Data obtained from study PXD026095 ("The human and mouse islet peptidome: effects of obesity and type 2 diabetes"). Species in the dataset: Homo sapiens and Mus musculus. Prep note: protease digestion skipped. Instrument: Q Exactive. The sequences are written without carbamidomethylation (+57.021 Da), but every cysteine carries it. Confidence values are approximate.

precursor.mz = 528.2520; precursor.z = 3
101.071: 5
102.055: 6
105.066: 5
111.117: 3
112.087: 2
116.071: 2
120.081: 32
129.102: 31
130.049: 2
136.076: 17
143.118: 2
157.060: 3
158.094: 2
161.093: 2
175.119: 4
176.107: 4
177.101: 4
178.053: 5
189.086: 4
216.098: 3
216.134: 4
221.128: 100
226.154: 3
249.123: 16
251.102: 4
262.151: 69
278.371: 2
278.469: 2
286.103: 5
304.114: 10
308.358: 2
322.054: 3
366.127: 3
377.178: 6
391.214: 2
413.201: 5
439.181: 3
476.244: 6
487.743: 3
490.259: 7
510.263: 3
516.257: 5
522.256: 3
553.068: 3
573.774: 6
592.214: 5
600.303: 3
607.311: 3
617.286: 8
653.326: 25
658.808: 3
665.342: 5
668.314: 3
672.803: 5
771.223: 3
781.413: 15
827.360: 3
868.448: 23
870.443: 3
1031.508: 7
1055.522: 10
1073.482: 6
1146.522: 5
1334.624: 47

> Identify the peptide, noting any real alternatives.
TFTSDYSKYLDSR (99%)

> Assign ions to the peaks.
| m/z | ion |
|---|---|
| 112.09 | imm R-NH3 |
| 120.08 | imm F |
| 136.08 | imm Y |
| 158.09 | y1-NH3 |
| 161.09 | int. TS-CO |
| 175.12 | y1 |
| 189.09 | int. TS |
| 216.13 | int. SK |
| 221.13 | a2 |
| 249.12 | b2 |
| 251.10 | int. YS |
| 262.15 | y2 |
| 286.10 | int. TSD-H2O |
| 304.11 | int. TSD |
| 366.13 | int. SDY |
| 377.18 | y3 |
| 391.21 | y6++ |
| 490.26 | y4 |
| 516.26 | y8++ |
| 522.26 | p-H2O+++ |
| 573.77 | y9++ |
| 617.29 | y10++ |
| 653.33 | y5 |
| 658.81 | y11-H2O++ |
| 781.41 | y6 |
| 868.45 | y7 |
| 1031.51 | y8 |
| 1146.52 | y9 |
| 1334.62 | y11 |

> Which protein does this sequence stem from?
Pro-glucagon (GCG, P01275, Homo sapiens), residues 57 to 69; number of other genes with the same peptide: 1.

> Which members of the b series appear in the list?
b2.

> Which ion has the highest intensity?
That peak, m/z 221.128, is a2: the first 2 residues (TF), charge 1+, minus CO.